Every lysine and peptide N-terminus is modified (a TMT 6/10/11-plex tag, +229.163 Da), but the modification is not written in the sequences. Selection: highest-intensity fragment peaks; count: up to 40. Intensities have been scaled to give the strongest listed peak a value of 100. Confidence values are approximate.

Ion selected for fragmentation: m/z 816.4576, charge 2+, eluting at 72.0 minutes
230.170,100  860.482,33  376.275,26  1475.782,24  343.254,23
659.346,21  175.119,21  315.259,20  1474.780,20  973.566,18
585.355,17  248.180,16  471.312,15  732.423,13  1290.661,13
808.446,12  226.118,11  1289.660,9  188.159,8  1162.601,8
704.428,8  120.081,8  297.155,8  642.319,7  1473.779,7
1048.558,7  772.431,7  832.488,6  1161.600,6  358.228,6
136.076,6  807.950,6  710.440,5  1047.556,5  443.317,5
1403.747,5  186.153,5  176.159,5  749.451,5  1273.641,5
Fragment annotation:
m/z 175.119: y1 +R
m/z 659.346: y6
m/z 772.431: y7 +L
m/z 1047.556: y9 +FQ
m/z 1161.600: y10 +N
m/z 1289.660: y11 +Q
m/z 343.254: b1 +L
m/z 471.312: b2 +Q
m/z 585.355: b3 +N
m/z 732.423: b4 +F
m/z 860.482: b5 +Q
m/z 973.566: b6 +L
m/z 642.319: y6-17
m/z 315.259: a1
m/z 443.317: a2
m/z 704.428: a4
m/z 832.488: a5
m/z 807.950: precursor-17^2
m/z 226.118: internal PQ
m/z 297.155: internal PQA
m/z 120.081: imm. F
m/z 230.170: cleaved tag
m/z 1048.558: y9 isotope
m/z 1162.601: y10 isotope
m/z 1290.661: y11 isotope
Suggested sequence: LQNFQLPQATSR
Reliability: confident
Alternatives: none
Monoisotopic mass: 1630.8994 Da
Mass error: +0.8 ppm
Cleavages seen: 7 of 11
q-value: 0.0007
Protein match: Blue cheese (bchs, Q9VML2)
Position in protein: 406-417
Species: Drosophila melanogaster
Order not shown by the fragments: P7-S11

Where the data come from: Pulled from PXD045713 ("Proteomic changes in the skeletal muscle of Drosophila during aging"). The sample originates from Drosophila melanogaster. Conditions of this sample: run type: fraction series; strain: w1118; material: thorax (skeletal muscle), male; mixed conditions: age 1 week and 8 weeks; fraction: 7. Proteolysis: trypsin. The measurements used Orbitrap Fusion as the mass spectrometer and HCD for fragmentation.